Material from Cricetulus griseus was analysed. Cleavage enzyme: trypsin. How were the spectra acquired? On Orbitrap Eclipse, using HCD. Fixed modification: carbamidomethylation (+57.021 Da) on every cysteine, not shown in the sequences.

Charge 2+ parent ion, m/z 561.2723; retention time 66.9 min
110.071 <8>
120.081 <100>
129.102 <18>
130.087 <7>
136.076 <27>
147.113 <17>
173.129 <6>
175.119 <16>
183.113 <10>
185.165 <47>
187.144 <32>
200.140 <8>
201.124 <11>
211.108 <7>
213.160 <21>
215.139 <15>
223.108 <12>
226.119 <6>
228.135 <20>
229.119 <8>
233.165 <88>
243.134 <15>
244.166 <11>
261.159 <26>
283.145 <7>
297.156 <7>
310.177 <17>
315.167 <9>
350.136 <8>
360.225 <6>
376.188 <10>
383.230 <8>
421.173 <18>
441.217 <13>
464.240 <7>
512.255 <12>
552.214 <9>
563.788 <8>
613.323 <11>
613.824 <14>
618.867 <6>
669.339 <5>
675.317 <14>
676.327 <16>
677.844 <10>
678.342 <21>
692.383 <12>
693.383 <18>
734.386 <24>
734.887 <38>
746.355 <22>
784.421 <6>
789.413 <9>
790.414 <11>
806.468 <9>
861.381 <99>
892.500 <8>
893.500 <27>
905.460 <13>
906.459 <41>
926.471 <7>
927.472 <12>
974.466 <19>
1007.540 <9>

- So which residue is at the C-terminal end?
  Residue: lysine (K).

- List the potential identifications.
  FLDAYAMYK, 99%

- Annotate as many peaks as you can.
  y1 +K 147.113
y2 +Y 310.177
y3 +M 441.217
y4 +A 512.255
y5 +Y 675.317
y6 +A 746.355
y7 +D 861.381
y8 +L 974.466
b2 +FL 261.159
b3 +D 376.188
y1-18 129.102
y1-17 130.087
a2 233.165
int(LD-28) 201.124
int(LD) 229.119
int(DAY) 350.136
int(DAYA) 421.173
imm(F) 120.081
imm(Y) 136.076

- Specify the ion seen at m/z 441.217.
  The peak at m/z 441.217 is assigned to y3, which represents the last 3 residues (MYK), charge 1+.

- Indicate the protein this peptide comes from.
  Glucosylceramidase (Gba, G3HC47), residues 235 to 243.

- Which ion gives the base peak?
  At m/z 120.081: imm(F), corresponding to the immonium ion of phenylalanine.

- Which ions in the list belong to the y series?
  y1, y2, y3, y4, y5, y6, y7 and y8.